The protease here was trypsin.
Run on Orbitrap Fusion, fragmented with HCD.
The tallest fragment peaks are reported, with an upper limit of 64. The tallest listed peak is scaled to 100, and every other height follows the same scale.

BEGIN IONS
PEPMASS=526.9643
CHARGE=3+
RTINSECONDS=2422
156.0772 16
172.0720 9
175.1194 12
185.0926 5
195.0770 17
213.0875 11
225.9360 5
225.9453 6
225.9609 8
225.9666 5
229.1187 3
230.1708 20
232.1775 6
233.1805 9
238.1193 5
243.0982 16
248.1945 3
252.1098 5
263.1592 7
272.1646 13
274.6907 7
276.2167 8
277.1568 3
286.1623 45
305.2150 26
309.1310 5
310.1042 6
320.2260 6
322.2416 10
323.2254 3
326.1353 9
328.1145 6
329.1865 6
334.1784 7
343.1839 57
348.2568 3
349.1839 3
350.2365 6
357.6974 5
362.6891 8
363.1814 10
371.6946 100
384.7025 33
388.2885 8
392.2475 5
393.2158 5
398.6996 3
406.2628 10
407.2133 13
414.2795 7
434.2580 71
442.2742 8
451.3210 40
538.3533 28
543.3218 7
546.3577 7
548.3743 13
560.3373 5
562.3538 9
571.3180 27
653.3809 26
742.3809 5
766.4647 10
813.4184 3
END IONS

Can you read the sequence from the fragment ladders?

A precursor at m/z 526.9643 with charge 3+ means a neutral mass of 1577.871 Da.

y series (read from the C-terminus; start 19.018, water plus a proton):
y1 451.3210: +432.3032 = K(+304.21)
y2 538.3533: +87.0323 = S
y3 653.3809: +115.0276 = D
y4 766.4647: +113.0838 = L/I
Remainder from the last y ion to MH+: 812.41 = an unresolved gap

For the b series, read from the N-terminus and start from a proton (1.007):
b1 434.2580: +433.2507 = E with the terminal +304.21
b2 571.3180: +137.0600 = H
b4 742.3809: +171.0629 = a mass that would fit G + N
b5 813.4184: +71.0375 = A

Partial sequence: (tmtpro)-EH<gap 171.0629>ALDSK(tmtpro). L is written for L/I.

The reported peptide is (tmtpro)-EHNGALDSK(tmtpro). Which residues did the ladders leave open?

NG accounts for the 171.0629 gap (calc. 171.064).
Peptide mass: 1577.866 Da (calculated).

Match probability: 99%
Labelled peaks: 172.0720 = NG internal; 229.1187 = LD internal; 252.1098 = HN internal; 277.1568 = b2-H2O^2; 286.1623 = b2^2; 305.2150 = tag ion; 309.1310 = HNG internal; 334.1784 = b3-H2O^2; 343.1839 = b3^2; 362.6891 = b4-H2O^2; 363.1814 = b4-NH3^2; 371.6946 = b4^2; 398.6996 = b5-NH3^2; 406.2628 = a1; 407.2133 = b5^2; 434.2580 = b1; 451.3210 = y1; 538.3533 = y2; 543.3218 = a2; 571.3180 = b2; 653.3809 = y3; 742.3809 = b4; 766.4647 = y4; 813.4184 = b5